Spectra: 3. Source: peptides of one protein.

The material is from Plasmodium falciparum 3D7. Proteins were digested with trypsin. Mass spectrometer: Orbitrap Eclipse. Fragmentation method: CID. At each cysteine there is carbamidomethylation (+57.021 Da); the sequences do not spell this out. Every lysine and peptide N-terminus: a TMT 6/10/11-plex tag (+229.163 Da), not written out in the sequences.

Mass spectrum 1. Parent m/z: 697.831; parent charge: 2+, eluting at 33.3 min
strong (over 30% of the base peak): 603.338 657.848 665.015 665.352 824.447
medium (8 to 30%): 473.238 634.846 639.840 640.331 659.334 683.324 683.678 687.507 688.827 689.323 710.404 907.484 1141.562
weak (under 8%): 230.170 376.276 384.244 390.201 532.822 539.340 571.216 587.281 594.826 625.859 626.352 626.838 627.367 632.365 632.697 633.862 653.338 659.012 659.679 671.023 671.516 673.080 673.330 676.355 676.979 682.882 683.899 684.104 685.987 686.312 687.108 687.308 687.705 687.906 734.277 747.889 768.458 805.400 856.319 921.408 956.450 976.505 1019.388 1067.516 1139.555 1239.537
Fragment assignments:
- y1, 376.28
- y2, 539.34
- y4, 710.40
- y5, 824.45
- b1, 390.20
- b2, 571.22
- b5, 856.32
- b6, 1019.39
- y6-98, 907.48
- b2-98, 473.24
- b3-98, 587.28
- b6-98, 921.41
- parent-18(2+), 688.83
- parent-17(2+), 689.32
- intact tag, 230.17
Peptide candidates:
1. CT[+79.9663]NGNYK | almost certain, 99%

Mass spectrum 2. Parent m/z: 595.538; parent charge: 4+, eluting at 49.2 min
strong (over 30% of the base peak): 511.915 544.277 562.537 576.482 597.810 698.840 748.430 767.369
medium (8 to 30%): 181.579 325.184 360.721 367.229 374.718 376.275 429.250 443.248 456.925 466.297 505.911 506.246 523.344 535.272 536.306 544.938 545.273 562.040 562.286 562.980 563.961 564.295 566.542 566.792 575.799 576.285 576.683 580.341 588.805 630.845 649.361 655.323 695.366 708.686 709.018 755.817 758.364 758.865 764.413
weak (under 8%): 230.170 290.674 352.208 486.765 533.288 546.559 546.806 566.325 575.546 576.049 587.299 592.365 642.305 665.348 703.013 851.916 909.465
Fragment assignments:
- y1, 376.28
- y2, 536.31
- y3, 665.35
- y5, 909.47
- y6(2+), 533.29
- y7(2+), 597.81
- y8(2+), 655.32
- y9(2+), 698.84
- y10(2+), 767.37
- y10(3+), 511.92
- y11(3+), 544.94
- b1, 367.23
- b2, 466.30
- b3, 580.34
- b3(2+), 290.67
- y7-18(2+), 588.81
- y10-18(2+), 758.36
- b4-98, 649.36
- b4-98(2+), 325.18
- b5-98, 748.43
- b5-98(2+), 374.72
- b6-98(2+), 443.25
- b7-98(2+), 486.77
- b8-98(2+), 544.28
- intact tag, 230.17
- y11(3+) 13C, 545.27
- y10-18(2+) 13C, 758.87
Peptide candidates:
1. HVNS[+79.9663]VHSDERPFECK | almost certain, 99%

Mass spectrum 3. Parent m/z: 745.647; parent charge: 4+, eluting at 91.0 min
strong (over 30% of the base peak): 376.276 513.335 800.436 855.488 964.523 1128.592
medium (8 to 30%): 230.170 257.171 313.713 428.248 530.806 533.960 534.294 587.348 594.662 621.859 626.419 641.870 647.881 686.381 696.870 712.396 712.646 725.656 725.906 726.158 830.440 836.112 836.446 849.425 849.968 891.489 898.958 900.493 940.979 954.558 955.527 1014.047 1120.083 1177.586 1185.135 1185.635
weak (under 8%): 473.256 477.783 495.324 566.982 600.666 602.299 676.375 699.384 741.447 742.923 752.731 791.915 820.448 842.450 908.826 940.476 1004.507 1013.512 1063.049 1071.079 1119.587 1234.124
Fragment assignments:
- y1, 376.28
- y2, 513.34
- y2(2+), 257.17
- y3, 626.42
- y3(2+), 313.71
- y4, 741.45
- y5, 855.49
- y5(2+), 428.25
- y6, 954.56
- y6(2+), 477.78
- y9(2+), 641.87
- y10(2+), 699.38
- y12(2+), 820.45
- y17(3+), 836.45
- b2, 473.26
- b3, 602.30
- b5(2+), 530.81
- b6(2+), 587.35
- b9(2+), 791.92
- b10(2+), 849.43
- b11(2+), 898.96
- b13(2+), 1013.51
- b14(2+), 1063.05
- b16(2+), 1177.59
- b17(2+), 1234.12
- y2-18, 495.32
- b7-98(2+), 621.86
- b8-98(2+), 686.38
- b9-98(2+), 742.92
- b10-98(2+), 800.44
- b11-98(2+), 849.97
- b12-98(2+), 900.49
- b12-18(2+), 940.48
- b13-98(2+), 964.52
- b13-18(2+), 1004.51
- b15-98(2+), 1071.08
- b16-98(2+), 1128.59
- b17-98(2+), 1185.14
- intact tag, 230.17
- b12-18(2+) 13C, 940.98
- b17-98(2+) 13C, 1185.64
Peptide candidates:
1. NEETKLS[+79.9663]EIDVTQVNDIHK | almost certain, 99%

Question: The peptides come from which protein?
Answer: Telomere repeat-binding zinc finger protein (PF3D7_1209300, Q7KQK4).

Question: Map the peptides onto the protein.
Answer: CTNGNYK (448-454), NEETKLSEIDVTQVNDIHK (954-972), HVNSVHSDERPFECK (1056-1070).

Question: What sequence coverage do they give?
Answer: Of 1461 residues, they cover 41 (3%).